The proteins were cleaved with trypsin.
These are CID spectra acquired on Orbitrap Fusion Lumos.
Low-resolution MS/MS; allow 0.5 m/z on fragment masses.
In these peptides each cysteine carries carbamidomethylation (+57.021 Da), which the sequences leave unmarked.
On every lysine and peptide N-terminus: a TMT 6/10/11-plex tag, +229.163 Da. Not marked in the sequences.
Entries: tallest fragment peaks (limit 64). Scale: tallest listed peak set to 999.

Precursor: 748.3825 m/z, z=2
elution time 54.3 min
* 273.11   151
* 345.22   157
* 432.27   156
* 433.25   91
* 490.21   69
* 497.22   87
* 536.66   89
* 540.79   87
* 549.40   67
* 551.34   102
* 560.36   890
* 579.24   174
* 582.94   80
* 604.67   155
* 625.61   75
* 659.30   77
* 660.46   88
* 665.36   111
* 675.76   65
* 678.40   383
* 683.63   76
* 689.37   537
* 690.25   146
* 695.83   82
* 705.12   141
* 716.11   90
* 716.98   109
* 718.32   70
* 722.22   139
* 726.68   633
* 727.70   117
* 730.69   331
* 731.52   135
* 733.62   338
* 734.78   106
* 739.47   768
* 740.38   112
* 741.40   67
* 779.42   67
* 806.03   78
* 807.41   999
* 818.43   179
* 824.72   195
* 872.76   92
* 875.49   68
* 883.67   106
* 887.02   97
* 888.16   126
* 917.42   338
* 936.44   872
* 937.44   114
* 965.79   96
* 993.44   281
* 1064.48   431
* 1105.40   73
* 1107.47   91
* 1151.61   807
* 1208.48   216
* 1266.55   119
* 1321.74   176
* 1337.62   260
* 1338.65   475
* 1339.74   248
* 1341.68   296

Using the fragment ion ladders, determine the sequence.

The precursor sits at m/z 748.3825 with charge 2+, so the neutral mass is 1494.750 Da.

The y ions, taken from the C-terminus, build up from water plus a proton (19.018):
y 560.36: +541.34 = a gap, not read here
y 689.37: +129.01 = E
y 818.43: +129.06 = E
y 917.42: +98.99 = V
y 1064.48: +147.06 = F
y 1151.61: +87.13 = S
Delta mass, final y ion to intact peptide (MH+): 344.15 = D with the terminal +229.16

b series, reading in from the N-terminus, initial value a proton (1.007):
b1 345.22: +344.21 = D with the terminal +229.16
b2 432.27: +87.05 = S
b3 579.24: +146.97 = F
b4 678.40: +99.16 = V
b5 807.41: +129.01 = E
b6 936.44: +129.03 = E
b7 993.44: +57.00 = G
b8 1107.47: +114.03 = N
b9 1208.48: +101.01 = T
b10 1321.74: +113.26 = L/I
Final b -> MH+ less water: 156.01 = R

The peptide DSFVEEGNTLR is the match, with a theoretical mass of 1494.752 Da. The mass differences alone cannot distinguish L from I.

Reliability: 0.99
Matched peaks:
- b(1), 345.22
- b(2), 432.27
- a(3), 551.34
- y(5), 560.36
- b(3), 579.24
- b(4)-18, 660.46
- b(4), 678.40
- y(6), 689.37
- y(6) M+1, 690.25
- precursor-18(2+), 739.47
- a(5), 779.42
- b(5), 807.41
- y(7), 818.43
- y(8), 917.42
- b(6), 936.44
- b(6) M+1, 937.44
- b(7), 993.44
- y(9), 1064.48
- b(8), 1107.47
- y(10), 1151.61
- b(9), 1208.48
- b(10), 1321.74